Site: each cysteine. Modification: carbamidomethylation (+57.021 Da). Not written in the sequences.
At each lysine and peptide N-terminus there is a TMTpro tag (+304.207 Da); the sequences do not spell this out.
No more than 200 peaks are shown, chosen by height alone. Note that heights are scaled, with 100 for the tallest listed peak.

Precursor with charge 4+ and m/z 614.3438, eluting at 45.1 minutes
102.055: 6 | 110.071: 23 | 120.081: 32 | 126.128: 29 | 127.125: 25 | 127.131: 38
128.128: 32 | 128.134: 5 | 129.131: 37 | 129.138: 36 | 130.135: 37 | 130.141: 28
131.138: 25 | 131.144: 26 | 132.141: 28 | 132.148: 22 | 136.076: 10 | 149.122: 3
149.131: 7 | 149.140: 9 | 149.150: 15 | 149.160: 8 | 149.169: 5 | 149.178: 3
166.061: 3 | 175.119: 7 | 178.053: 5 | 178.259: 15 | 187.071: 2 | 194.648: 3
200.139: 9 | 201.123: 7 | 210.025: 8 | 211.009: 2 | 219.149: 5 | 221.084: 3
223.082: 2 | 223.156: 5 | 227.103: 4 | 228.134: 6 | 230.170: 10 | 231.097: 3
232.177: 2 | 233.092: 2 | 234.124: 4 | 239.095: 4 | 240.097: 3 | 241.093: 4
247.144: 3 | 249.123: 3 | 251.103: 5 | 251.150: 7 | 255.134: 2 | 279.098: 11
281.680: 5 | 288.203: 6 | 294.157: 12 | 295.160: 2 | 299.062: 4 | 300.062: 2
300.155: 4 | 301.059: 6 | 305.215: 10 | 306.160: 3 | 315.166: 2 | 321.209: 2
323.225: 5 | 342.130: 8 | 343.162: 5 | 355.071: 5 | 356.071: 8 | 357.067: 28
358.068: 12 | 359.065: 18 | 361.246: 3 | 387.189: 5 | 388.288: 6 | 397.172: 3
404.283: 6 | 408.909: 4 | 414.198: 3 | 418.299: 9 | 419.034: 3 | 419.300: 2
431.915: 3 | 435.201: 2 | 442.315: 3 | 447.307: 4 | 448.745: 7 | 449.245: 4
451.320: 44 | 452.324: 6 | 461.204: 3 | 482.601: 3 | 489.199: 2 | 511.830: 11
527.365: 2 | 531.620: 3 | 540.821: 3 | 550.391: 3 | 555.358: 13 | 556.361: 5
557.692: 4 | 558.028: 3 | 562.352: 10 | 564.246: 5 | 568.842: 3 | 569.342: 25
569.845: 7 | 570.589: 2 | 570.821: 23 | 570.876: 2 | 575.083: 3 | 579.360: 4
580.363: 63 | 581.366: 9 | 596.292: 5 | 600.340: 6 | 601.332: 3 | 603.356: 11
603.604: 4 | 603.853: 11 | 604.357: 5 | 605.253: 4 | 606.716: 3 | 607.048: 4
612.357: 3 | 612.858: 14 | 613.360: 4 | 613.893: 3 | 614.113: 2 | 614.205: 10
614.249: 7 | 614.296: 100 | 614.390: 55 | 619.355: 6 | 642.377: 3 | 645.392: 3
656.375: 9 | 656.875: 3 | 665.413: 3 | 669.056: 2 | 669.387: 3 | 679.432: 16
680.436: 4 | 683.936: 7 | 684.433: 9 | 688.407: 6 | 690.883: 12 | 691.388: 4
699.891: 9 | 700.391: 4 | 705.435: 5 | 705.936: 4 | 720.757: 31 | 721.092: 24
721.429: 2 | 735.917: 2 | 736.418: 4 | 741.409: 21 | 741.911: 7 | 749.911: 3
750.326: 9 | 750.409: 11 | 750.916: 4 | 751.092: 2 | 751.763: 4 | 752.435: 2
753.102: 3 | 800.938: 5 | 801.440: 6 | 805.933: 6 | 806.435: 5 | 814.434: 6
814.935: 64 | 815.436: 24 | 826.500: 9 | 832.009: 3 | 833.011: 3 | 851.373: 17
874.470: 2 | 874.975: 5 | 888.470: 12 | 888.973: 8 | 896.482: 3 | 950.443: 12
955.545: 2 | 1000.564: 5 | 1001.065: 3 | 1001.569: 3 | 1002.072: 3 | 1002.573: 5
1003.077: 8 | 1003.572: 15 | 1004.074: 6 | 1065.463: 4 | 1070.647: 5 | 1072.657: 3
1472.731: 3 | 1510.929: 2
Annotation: 814.94 b10++, 580.36 y2, 451.32 y1, 127.13 tag reporter, 130.14 tag reporter, 129.13 tag reporter, 129.14 tag reporter, 128.13 tag reporter, 120.08 Imm-F, 126.13 tag reporter, 130.14 tag reporter, 132.14 tag reporter, 131.14 tag reporter, 127.13 tag reporter, 569.34 b5++, 131.14 tag reporter, 815.44 b10++ isotope, 132.15 tag reporter, 741.41 b9-H2O++, 679.43 y3, 690.88 b8-H2O++, 888.47 b11++, 603.85 b6-H2O++, 750.41 b9++, 511.83 b4++, 305.22 tag ion, 562.35 y2-H2O, 656.38 b7++, 699.89 b8++, 581.37 y2 isotope, 826.50 y4, 888.97 b11++ isotope, 569.85 b5++ isotope, 741.91 b9-H2O++ isotope, 452.32 y1 isotope, 805.93 b10-H2O++, 404.28 b1, 102.06 Imm-E, 281.68 y2-H2O++, 128.13 tag reporter, 806.44 b10-H2O++ isotope, 604.36 b6-H2O++ isotope, 750.92 b9++ isotope, 447.31 b3++, 691.39 b8-H2O++ isotope, 680.44 y3 isotope, 700.39 b8++ isotope, 656.88 b7++ isotope, 955.55 y5
Proposed peptide: VGKEDSSSTEFVEK
Posterior probability: 99%
Molecular formula: C89[13C]21H179N19[15N]6O36
Monoisotopic mass: 2453.3471 Da
Mass error: -0.4 ppm
Backbone bonds with an ion: 11 of 13
Source protein: Sorting nexin-2 (Snx2, Q9CWK8)
Location: 221-234
Residues whose order the peaks leave open: G2-K3

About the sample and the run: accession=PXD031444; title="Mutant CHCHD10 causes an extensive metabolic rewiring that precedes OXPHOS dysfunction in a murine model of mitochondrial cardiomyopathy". Taxon: Mus musculus. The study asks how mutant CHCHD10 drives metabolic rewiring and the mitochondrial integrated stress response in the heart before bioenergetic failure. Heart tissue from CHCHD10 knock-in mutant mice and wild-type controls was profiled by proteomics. Experimental condition: material: heart. The sample was digested using trypsin. Spectra were recorded on Orbitrap Fusion Lumos using HCD fragmentation.